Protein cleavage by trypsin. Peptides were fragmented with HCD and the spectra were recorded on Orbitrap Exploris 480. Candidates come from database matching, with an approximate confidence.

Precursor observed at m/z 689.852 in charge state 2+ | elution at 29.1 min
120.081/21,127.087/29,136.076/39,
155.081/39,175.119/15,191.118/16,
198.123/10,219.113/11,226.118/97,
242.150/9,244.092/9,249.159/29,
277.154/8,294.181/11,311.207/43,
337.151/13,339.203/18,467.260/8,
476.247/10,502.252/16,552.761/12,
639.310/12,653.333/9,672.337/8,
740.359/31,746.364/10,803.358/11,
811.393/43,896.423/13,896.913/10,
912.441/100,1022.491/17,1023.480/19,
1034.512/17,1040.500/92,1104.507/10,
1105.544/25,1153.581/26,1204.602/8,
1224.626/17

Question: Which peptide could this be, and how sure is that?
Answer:
- GPALQTATYETAR, 99%

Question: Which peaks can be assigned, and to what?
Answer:
| m/z | ion |
|---|---|
| 127.087 | a2+ |
| 136.076 | Imm-Y |
| 155.081 | b2+ |
| 175.119 | y1+ |
| 198.123 | a3+ |
| 226.118 | b3+ |
| 242.150 | LQ internal |
| 311.207 | a4+ |
| 339.203 | b4+ |
| 467.260 | b5+ |
| 476.247 | y4+ |
| 639.310 | y5+ |
| 740.359 | y6+ |
| 811.393 | y7+ |
| 912.441 | y8+ |
| 1022.491 | y9-H2O+ |
| 1023.480 | y9-NH3+ |
| 1040.500 | y9+ |
| 1153.581 | y10+ |
| 1224.626 | y11+ |